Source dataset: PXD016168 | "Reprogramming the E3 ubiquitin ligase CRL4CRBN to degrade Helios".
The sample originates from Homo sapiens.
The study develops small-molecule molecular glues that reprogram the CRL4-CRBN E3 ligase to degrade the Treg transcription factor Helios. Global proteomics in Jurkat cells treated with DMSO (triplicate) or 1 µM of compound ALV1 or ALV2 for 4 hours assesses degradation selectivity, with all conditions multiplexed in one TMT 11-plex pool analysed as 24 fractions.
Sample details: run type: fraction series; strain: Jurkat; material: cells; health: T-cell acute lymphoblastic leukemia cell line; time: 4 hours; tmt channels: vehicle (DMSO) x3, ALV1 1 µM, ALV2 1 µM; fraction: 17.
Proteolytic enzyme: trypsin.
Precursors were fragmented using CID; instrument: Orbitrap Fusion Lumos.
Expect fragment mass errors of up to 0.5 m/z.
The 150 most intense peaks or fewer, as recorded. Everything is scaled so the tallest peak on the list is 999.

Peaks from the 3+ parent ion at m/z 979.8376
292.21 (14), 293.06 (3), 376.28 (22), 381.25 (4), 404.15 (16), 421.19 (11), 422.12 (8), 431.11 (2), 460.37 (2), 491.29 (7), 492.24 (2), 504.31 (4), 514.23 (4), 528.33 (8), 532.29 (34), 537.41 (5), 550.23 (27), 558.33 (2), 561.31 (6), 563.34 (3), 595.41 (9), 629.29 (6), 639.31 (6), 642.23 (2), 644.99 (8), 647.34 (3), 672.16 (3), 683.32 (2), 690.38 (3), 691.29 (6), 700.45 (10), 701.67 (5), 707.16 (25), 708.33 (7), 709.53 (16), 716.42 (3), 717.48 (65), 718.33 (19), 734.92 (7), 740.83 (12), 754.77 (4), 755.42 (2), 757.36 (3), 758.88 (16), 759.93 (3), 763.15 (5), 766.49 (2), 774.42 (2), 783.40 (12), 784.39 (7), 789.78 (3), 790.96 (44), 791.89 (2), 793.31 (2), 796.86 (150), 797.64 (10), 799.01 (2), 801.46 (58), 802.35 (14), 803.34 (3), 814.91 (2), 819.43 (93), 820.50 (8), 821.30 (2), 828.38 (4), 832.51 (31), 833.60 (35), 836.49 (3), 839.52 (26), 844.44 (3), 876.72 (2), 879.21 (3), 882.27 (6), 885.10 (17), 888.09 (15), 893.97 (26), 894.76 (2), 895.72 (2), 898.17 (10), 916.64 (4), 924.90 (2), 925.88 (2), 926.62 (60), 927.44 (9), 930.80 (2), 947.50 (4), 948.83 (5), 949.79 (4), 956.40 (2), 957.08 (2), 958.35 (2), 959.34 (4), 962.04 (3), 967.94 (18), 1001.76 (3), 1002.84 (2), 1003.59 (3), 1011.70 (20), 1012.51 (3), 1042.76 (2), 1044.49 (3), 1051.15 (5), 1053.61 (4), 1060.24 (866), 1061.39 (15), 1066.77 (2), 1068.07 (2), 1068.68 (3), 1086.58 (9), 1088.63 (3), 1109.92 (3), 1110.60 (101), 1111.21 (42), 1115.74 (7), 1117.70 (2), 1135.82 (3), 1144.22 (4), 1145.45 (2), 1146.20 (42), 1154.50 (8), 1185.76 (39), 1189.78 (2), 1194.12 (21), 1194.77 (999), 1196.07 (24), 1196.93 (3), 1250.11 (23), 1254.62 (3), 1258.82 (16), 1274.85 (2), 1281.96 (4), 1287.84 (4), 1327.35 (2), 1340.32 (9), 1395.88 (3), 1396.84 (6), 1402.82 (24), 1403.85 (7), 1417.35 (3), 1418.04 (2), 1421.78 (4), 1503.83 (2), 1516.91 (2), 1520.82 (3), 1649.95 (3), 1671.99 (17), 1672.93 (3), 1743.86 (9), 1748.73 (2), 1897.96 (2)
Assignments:
y1: 376.28
b4-H2O: 532.29
b4: 550.23
y15+++: 707.16
y4: 717.48
y18+++: 796.86
b7-H2O: 801.46
b7-H2O 13C: 802.35
b7: 819.43
b7 13C: 820.50
y5: 832.51
y19+++: 839.52
y20+++: 893.97
y12++: 926.62
y15++: 1060.24
y16++: 1110.60
y17++: 1146.20
y18-H2O++: 1185.76
y18++: 1194.77
Peptide: EEYQPATPGLGMFVEVK[+229.1629]DPEDK[+229.1629] (confident)
Modifications: a TMT 6/10/11-plex tag on K17 and a TMT 6/10/11-plex tag on K22 | Mass error: +0.9 ppm | Bonds covered: 10 of 21 | Species: Homo sapiens | Precursor neutral mass: 2936.491 Da | Order not shown by the fragments: P8-L10, G11-K17, P19-D21